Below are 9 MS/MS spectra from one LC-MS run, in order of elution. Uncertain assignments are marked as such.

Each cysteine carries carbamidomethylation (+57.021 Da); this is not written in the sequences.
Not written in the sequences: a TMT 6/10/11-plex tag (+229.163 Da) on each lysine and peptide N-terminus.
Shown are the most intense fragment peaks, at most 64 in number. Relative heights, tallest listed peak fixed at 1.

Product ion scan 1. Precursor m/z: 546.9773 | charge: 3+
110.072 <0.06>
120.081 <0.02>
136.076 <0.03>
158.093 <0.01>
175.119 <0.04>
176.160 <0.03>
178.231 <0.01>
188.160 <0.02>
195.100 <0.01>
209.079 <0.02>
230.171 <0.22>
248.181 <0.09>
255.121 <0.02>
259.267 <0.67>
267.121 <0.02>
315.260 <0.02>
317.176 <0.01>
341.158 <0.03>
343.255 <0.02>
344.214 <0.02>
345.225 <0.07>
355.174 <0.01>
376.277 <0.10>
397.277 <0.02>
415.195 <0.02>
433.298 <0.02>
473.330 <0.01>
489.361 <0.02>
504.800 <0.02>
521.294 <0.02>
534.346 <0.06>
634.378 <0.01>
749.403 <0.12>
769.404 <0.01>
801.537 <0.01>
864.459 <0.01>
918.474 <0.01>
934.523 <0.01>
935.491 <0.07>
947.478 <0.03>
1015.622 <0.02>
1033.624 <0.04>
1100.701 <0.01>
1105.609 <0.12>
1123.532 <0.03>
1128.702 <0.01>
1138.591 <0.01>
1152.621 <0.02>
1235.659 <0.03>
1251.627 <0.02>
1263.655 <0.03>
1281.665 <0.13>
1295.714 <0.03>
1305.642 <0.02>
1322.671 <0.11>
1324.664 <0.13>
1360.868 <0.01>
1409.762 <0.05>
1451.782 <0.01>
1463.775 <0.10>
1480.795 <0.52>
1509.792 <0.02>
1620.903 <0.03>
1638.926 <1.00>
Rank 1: no peptide assigned

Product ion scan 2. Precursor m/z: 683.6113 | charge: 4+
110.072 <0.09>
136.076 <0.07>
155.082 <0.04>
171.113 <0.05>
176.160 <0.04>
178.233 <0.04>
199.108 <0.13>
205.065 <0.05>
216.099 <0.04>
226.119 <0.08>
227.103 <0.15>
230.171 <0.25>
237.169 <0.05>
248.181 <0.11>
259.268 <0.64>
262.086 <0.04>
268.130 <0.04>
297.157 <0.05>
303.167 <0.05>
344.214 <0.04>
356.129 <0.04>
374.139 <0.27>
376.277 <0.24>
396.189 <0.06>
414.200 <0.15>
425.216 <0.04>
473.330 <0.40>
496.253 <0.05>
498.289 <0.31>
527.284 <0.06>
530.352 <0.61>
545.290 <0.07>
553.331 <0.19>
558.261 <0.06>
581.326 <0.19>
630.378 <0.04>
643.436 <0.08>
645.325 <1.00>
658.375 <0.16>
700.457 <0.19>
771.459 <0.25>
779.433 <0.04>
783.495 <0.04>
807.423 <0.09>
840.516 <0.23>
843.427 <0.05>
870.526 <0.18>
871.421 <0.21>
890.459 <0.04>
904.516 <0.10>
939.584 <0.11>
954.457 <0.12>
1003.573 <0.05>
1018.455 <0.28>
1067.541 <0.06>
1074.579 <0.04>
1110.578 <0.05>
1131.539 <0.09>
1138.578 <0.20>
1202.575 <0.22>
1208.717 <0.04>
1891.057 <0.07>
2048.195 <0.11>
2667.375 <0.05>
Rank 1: GGPGM(+31.99)PEMLAPTSQIVGM(+15.99)GLGPK, 55%; else GGPGMPEM(+31.99)LAPTSQIVGM(+15.99)GLGPK, 30%
Fragment ions for the first candidate: 376.28 -> y1 +K | 473.33 -> y2 +P | 237.17 -> y2 2+ | 530.35 -> y3 +G | 643.44 -> y4 +L | 700.46 -> y5 +G | 904.52 -> y7 +GM(+15.99) | 344.21 -> b2 +GG | 498.29 -> b4 +PG | 1018.46 -> b8 | 1131.54 -> b9 +L | 1202.58 -> b10 +A | 783.50 -> y6-CH4SO | 840.52 -> y7-CH4SO | 939.58 -> y8-CH4SO | 262.09 -> int GM(+15.99)G | 414.20 -> int PTSQ | 527.28 -> int PTSQI | 230.17 -> intact tag

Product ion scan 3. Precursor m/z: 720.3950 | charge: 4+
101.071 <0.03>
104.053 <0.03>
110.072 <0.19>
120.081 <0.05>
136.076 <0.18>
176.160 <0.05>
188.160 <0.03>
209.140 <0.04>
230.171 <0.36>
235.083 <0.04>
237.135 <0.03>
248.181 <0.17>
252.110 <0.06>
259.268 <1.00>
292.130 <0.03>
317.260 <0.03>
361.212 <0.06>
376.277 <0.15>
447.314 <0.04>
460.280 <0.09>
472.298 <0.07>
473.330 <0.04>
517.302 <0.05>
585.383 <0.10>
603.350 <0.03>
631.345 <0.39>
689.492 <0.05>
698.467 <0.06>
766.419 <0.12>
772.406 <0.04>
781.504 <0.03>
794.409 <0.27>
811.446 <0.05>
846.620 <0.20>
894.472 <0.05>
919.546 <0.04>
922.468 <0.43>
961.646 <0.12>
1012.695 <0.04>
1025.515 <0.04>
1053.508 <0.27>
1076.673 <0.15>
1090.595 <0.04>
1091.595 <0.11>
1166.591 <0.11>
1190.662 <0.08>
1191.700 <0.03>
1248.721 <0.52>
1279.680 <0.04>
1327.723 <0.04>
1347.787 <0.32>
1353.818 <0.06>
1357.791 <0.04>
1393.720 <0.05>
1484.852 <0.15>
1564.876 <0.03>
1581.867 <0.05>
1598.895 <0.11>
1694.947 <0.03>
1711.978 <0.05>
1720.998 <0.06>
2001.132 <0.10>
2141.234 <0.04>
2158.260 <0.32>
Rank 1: MVGNYQMLLNHVGDDDLKK at M+1, 99%
Bond coverage: 17 of 18
Fragment ions: 376.28 -> y1 +K | 846.62 -> y3 +LK | 961.65 -> y4 +D | 1076.67 -> y5 +D | 1191.70 -> y6 +D | 1248.72 -> y7 +G | 1347.79 -> y8 +V | 1484.85 -> y9 +H | 1598.90 -> y10 +N | 1711.98 -> y11 +L | 361.21 -> b1 +M | 460.28 -> b2 +V | 517.30 -> b3 +G | 631.35 -> b4 +N | 794.41 -> b5 +Y | 922.47 -> b6 +Q | 1053.51 -> b7 +M | 1166.59 -> b8 +L | 1279.68 -> b9 +L | 1393.72 -> b10 +N | 1581.87 -> y10-NH3 | 1694.95 -> y11-NH3 | 603.35 -> a4 | 766.42 -> a5 | 894.47 -> a6 | 1025.52 -> a7 | 209.14 -> int HV-CO | 237.14 -> int HV | 252.11 -> int NH | 292.13 -> int YQ | 101.07 -> immonium Q | 104.05 -> immonium M | 110.07 -> immonium H | 136.08 -> immonium Y | 230.17 -> intact tag

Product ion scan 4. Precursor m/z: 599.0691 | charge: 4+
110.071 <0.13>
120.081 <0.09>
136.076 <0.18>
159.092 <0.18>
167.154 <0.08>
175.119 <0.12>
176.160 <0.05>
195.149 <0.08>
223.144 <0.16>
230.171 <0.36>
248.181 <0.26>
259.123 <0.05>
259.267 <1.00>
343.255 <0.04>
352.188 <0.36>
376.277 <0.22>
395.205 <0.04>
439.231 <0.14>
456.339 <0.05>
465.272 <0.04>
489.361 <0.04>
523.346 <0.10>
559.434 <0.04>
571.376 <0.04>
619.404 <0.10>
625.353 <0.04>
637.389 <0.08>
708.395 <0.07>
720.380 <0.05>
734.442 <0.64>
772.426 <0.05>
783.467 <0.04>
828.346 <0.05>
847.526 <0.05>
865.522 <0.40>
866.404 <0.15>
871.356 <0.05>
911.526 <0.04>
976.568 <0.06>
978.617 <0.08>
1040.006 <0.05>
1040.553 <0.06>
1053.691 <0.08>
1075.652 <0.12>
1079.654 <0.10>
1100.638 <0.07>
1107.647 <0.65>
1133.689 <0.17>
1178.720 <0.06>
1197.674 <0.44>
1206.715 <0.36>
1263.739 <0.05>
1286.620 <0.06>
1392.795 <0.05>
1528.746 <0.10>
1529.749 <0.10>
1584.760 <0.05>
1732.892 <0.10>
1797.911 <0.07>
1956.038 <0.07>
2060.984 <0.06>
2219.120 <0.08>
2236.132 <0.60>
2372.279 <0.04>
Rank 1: KYDIEVWIPSQDTYR + a sodium ion in place of a proton (+21.982 Da) (site open), 90%
Fragment ions: 175.12 -> y1 +R | 439.23 -> y3 +TY | 1286.62 -> y10 | 1528.75 -> y12 +IE | 865.52 -> b3 +KYD | 1107.65 -> b5 +IE | 1206.72 -> b6 +V | 1392.80 -> b7 +W | 871.36 -> y7-NH3 | 559.43 -> a1 | 1079.65 -> a5 | 1178.72 -> a6 | 136.08 -> immonium Y | 159.09 -> immonium W | 230.17 -> intact tag | 1529.75 -> y12 iso1

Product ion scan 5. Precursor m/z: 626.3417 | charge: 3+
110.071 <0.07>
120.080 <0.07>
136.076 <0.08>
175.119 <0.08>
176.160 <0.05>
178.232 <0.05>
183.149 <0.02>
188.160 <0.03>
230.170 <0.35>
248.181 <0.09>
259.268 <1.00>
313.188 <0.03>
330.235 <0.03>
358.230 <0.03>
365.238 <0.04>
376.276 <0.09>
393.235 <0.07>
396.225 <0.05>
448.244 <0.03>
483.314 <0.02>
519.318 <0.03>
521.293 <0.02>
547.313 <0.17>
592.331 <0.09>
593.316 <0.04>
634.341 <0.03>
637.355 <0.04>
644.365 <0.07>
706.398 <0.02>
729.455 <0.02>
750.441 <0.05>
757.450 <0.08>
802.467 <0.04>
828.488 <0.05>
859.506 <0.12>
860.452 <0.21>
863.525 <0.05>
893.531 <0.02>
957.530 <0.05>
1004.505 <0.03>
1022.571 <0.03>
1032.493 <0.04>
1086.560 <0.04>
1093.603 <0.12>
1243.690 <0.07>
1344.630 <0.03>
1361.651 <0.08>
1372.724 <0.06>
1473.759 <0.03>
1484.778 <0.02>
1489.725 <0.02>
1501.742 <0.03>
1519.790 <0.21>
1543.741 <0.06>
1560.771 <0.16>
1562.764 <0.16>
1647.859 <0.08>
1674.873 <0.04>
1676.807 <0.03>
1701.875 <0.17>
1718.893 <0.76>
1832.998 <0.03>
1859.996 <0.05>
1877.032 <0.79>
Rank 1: no reliable match

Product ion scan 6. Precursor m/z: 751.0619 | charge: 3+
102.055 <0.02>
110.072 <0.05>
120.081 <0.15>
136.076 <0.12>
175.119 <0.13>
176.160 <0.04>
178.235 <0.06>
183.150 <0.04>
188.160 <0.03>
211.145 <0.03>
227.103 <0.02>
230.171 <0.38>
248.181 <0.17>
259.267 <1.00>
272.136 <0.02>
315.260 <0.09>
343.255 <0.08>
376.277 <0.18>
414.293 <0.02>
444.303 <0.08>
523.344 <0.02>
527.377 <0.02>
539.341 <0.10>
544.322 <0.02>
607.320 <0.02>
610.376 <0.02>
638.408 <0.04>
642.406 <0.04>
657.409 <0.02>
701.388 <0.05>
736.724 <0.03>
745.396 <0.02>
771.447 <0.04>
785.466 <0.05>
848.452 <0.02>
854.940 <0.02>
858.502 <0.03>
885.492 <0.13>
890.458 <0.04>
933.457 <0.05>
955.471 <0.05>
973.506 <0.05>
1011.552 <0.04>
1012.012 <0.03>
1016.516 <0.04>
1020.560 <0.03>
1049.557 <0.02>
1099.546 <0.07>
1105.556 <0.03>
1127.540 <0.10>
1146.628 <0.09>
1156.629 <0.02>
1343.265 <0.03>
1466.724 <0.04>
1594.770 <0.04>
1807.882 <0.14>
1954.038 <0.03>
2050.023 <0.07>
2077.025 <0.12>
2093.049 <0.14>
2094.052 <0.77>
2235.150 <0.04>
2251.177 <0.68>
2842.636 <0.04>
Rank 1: ITPCFAGELPEQLAALNR, carrying a sodium ion in place of a proton (+21.982 Da) at an undetermined site, 90%
Fragment ions: 175.12 -> y1 +R | 544.32 -> y5 | 657.41 -> y6 +L | 785.47 -> y7 +Q | 1011.55 -> y9 +PE | 1807.88 -> y16 | 343.26 -> b1 +I | 444.30 -> b2 +T | 701.39 -> b4 +PC | 848.45 -> b5 +F | 1127.54 -> b8 +AGE(+21.98) | 1466.72 -> b11 +LPE | 1594.77 -> b12 +Q | 272.14 -> y2-NH3 | 523.34 -> b3-H2O | 315.26 -> a1 | 1099.55 -> a8 | 745.40 -> p-NH3 3+ | 2251.18 -> p | 102.06 -> immonium E | 120.08 -> immonium F | 230.17 -> intact tag

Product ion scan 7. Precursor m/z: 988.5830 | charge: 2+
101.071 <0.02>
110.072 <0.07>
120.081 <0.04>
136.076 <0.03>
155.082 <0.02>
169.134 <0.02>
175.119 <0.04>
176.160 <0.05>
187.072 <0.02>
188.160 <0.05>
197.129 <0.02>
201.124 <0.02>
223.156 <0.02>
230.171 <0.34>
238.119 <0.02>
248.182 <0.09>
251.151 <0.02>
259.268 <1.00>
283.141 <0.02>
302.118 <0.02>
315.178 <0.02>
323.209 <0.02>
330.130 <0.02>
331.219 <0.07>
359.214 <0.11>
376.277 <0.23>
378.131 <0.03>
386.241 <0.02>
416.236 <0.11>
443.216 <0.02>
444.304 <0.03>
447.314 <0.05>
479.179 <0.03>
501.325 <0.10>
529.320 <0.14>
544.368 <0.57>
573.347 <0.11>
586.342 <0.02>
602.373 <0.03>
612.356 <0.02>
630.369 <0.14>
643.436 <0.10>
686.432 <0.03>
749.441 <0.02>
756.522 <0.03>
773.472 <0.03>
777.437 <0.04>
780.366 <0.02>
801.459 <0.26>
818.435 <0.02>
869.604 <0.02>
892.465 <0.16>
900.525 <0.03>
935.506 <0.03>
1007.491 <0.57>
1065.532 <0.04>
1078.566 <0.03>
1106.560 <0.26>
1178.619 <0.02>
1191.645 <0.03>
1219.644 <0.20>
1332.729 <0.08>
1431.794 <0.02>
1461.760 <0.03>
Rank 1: EGLTFDDVLLVPAK at M+1, 99%
Bond coverage: 13 of 13
Fragment ions: 376.28 -> y1 +K | 447.31 -> y2 +A | 544.37 -> y3 +P | 643.44 -> y4 +V | 756.52 -> y5 +L | 869.60 -> y6 +L | 359.21 -> b1 +E | 416.24 -> b2 +G | 529.32 -> b3 +L | 630.37 -> b4 +T | 777.44 -> b5 +F | 892.47 -> b6 +D | 1007.49 -> b7 +D | 1106.56 -> b8 +V | 1219.64 -> b9 +L | 1332.73 -> b10 +L | 1431.79 -> b11 +V | 612.36 -> b4-H2O | 331.22 -> a1 | 501.33 -> a3 | 602.37 -> a4 | 749.44 -> a5 | 1078.57 -> a8 | 1191.65 -> a9 | 169.13 -> int VP-CO | 197.13 -> int VP | 330.13 -> int DDV | 378.13 -> int FDD | 443.22 -> int DDVL | 479.18 -> int TFDD | 120.08 -> immonium F | 230.17 -> intact tag

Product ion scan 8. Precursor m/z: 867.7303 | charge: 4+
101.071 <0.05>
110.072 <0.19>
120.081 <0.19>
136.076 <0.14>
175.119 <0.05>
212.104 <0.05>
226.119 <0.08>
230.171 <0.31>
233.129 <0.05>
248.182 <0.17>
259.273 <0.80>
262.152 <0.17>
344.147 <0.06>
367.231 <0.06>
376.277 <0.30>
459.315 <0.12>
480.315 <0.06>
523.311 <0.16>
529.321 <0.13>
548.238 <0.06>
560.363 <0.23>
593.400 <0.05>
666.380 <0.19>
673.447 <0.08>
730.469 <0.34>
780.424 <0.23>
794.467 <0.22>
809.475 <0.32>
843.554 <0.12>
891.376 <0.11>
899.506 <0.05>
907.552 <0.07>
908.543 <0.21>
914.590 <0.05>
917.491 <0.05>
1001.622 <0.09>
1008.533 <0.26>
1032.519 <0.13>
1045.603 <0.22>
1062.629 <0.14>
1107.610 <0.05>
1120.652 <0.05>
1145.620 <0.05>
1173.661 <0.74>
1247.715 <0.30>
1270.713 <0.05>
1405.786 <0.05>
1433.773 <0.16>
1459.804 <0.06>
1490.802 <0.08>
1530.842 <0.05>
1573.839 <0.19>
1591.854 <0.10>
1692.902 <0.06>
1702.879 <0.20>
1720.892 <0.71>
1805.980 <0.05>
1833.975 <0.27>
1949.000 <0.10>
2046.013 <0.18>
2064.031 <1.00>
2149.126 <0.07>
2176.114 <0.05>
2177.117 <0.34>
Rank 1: HLLTDVHQPYGTEIN(+0.98)DILLSALGLTM(+15.99)K, 95%
Bond coverage: 20 of 26
Fragment ions: 376.28 -> y1 +K | 523.31 -> y2 +M(+15.99) | 794.47 -> y5 +GLT | 907.55 -> y6 +L | 367.23 -> b1 +H | 480.32 -> b2 +L | 593.40 -> b3 +L | 809.48 -> b5 +TD | 908.54 -> b6 +V | 1045.60 -> b7 +H | 1173.66 -> b8 +Q | 1270.71 -> b9 +P | 1433.77 -> b10 +Y | 1490.80 -> b11 +G | 1591.85 -> b12 +T | 1720.89 -> b13 +E | 1833.98 -> b14 +I | 917.49 -> b14 2+ | 1949.00 -> b15 +N(+0.98) | 2064.03 -> b16 +D | 1032.52 -> b16 2+ | 2177.12 -> b17 +I | 459.32 -> y2-CH4SO | 560.36 -> y3-CH4SO | 673.45 -> y4-CH4SO | 730.47 -> y5-CH4SO | 843.55 -> y6-CH4SO | 914.59 -> y7-CH4SO | 1001.62 -> y8-CH4SO | 1573.84 -> b12-H2O | 1702.88 -> b13-H2O | 2046.01 -> b16-H2O | 1405.79 -> a10 | 1692.90 -> a13 | 1805.98 -> a14 | 2149.13 -> a17 | 226.12 -> int QP | 344.15 -> int IN(+0.98)D | 548.24 -> int PYGTE | 101.07 -> immonium Q | 110.07 -> immonium H | 136.08 -> immonium Y | 230.17 -> intact tag

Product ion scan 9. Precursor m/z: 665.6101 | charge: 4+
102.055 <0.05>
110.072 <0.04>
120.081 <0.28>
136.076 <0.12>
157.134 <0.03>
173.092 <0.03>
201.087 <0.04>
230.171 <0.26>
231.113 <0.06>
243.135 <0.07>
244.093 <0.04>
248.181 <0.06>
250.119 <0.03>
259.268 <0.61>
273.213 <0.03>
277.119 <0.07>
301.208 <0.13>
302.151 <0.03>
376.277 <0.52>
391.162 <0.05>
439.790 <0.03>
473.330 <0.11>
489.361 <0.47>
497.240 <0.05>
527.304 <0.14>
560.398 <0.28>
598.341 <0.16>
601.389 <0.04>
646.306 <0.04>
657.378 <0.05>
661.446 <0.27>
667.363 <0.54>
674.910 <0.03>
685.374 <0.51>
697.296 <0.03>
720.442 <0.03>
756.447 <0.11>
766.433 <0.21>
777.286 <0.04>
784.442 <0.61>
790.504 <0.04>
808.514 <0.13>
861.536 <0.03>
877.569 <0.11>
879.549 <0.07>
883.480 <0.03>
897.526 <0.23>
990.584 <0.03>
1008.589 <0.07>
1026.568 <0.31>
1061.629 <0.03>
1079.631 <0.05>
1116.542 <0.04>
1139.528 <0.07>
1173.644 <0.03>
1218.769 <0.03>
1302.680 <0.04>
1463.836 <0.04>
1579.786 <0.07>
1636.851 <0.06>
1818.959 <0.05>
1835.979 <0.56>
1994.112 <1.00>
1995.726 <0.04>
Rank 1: APEASVLEFENYAEAFTALK at M+1, 99%
Bond coverage: 17 of 19
Fragment ions: 376.28 -> y1 +K | 489.36 -> y2 +L | 560.40 -> y3 +A | 661.45 -> y4 +T | 808.51 -> y5 +F | 879.55 -> y6 +A | 1008.59 -> y7 +E | 1079.63 -> y8 +A | 301.21 -> b1 +A | 527.30 -> b3 +PE | 598.34 -> b4 +A | 685.37 -> b5 +S | 784.44 -> b6 +V | 897.53 -> b7 +L | 1026.57 -> b8 +E | 1173.64 -> b9 +F | 1302.68 -> b10 +E | 1579.79 -> b12 +NY | 790.50 -> y5-H2O | 861.54 -> y6-H2O | 990.58 -> y7-H2O | 1061.63 -> y8-H2O | 667.36 -> b5-H2O | 766.43 -> b6-H2O | 273.21 -> a1 | 657.38 -> a5 | 756.45 -> a6 | 173.09 -> int TA | 201.09 -> int EA | 243.14 -> int LE | 244.09 -> int EN | 277.12 -> int EF | 391.16 -> int FEN | 102.06 -> immonium E | 120.08 -> immonium F | 136.08 -> immonium Y | 230.17 -> intact tag

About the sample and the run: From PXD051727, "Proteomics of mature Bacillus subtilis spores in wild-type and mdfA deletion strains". The biological material was derived from Bacillus subtilis PY79. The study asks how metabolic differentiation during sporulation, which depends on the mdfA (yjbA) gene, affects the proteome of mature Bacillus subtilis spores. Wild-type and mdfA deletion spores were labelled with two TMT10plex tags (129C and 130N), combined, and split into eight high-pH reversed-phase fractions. Conditions of this sample: strain: PY79; material: mature spores; extract: high pH reversed-phase peptide fraction; fraction: 5. Digestion enzyme: trypsin. Measurements were performed with Orbitrap Fusion as the instrument.